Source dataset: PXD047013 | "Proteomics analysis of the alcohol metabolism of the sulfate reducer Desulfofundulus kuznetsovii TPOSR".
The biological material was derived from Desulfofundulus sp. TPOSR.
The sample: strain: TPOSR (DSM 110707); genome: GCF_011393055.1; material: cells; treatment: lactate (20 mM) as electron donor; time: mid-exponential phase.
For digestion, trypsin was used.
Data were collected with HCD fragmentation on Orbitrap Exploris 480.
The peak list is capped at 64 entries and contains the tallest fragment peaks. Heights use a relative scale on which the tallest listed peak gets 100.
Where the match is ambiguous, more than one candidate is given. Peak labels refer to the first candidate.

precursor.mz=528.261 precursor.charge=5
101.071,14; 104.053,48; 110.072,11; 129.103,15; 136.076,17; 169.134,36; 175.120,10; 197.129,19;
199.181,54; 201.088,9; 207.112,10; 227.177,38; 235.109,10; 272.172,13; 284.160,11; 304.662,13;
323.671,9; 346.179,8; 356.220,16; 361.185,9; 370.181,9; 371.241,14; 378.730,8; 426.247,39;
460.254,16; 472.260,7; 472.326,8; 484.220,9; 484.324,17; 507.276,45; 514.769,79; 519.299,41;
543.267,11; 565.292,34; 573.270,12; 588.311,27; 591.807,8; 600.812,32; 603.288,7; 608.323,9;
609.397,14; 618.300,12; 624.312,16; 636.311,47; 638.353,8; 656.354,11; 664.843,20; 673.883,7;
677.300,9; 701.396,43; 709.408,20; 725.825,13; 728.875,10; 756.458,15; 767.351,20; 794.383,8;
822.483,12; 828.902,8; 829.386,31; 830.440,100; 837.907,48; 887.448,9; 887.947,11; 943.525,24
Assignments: [(175.120, "y(1)"), (272.172, "y(2)"), (426.247, "y(4)"), (514.769, "y(9)++"), (565.292, "y(10)++"), (600.812, "y(11)++"), (664.843, "y(12)++"), (728.875, "y(13)++"), (794.383, "y(14)++"), (837.907, "y(15)++"), (887.448, "y(16)++"), (624.312, "y(17)+++"), (636.311, "b(7)"), (767.351, "b(8)"), (591.807, "y(11)-H2O++"), (828.902, "y(15)-H2O++"), (829.386, "y(15)-NH3++"), (618.300, "b(7)-H2O"), (284.160, "int PVS"), (603.288, "int PSRFD"), (101.071, "imm(Q)"), (104.053, "imm(M)"), (110.072, "imm(H)"), (887.947, "y(16)++ isotope")]
Peptide call: GSHSGPLMPVSMQQATPSRFDGPPR
Assignment confidence: 0.99
Modifications: none | Calculated mass: 2636.2588 Da | Matched intensity: 41% | Bonds covered: 13 of 24 | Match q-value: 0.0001 | Protein match: Fructose-1,6-bisphosphate aldolase/phosphatase (fbp, A0A1M6EZI1) | Neutral mass: 2636.269 Da | Stretches of unproven order: G1-L7, P17-D21, G22-P23